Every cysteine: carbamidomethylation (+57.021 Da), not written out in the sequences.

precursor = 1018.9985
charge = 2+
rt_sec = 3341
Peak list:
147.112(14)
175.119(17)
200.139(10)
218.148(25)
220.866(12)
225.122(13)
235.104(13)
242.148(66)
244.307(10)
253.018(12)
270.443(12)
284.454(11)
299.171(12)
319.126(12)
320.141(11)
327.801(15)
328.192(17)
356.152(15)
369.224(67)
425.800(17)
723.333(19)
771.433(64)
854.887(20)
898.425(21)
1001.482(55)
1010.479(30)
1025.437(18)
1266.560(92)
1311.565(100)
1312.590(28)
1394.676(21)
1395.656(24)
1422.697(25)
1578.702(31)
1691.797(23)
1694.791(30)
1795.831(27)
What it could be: {"LQTASDESYRDPTNLQAK": "fairly confident, 90%"}
Mods: none
Backbone bonds with an ion: 7 of 17
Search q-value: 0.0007
Observed mass: 2035.982 Da
Matched peaks:
m/z 147.112: y1
m/z 218.148: y2
m/z 771.433: y7
m/z 1694.791: y15
m/z 1795.831: y16
m/z 898.425: y16²⁺
m/z 242.148: b2
m/z 1266.560: b11
m/z 1578.702: b14
m/z 1691.797: b15
m/z 200.139: y2-H2O
m/z 225.122: b2-NH3
m/z 1010.479: p-NH3²⁺

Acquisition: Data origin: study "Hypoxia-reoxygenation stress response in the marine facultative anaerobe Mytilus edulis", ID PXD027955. Sample species: Mytilus edulis. Sample details: material: digestive gland mitochondria; extract: phosphoprotein enrichment; treatment: hypoxia-reoxygenation (10 min anoxia, 15 min reoxygenation). Enzymatic digestion was performed using trypsin. Analysis was carried out on Q Exactive.